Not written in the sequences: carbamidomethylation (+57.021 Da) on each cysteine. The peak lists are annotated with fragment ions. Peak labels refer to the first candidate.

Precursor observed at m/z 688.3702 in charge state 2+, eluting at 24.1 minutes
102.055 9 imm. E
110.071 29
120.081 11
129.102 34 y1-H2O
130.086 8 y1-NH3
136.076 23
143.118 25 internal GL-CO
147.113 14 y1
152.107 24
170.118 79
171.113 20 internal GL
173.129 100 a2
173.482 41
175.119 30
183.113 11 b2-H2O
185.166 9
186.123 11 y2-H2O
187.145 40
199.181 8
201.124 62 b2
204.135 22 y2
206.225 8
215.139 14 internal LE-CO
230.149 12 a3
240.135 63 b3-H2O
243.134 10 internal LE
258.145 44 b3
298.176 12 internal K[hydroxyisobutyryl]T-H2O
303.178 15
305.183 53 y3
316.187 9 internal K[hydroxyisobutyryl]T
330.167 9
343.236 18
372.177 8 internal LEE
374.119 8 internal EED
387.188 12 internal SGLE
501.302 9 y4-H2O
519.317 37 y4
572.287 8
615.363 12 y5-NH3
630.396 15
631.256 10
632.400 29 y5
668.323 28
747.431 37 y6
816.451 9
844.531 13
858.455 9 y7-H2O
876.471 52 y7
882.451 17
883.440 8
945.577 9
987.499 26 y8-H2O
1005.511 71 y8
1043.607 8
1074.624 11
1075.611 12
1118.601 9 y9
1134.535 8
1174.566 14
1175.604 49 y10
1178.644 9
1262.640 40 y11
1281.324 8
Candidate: ISGLEEDLK[hydroxyisobutyryl]TGK - 0.90
Formula: C59H102N14O23
Calculated mass: 1374.7242 Da
Cleavages seen: 11 of 11

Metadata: Species: Mus musculus. The peptides result from digestion with trypsin. Instrument used: Q Exactive Plus. Fragmentation used: HCD.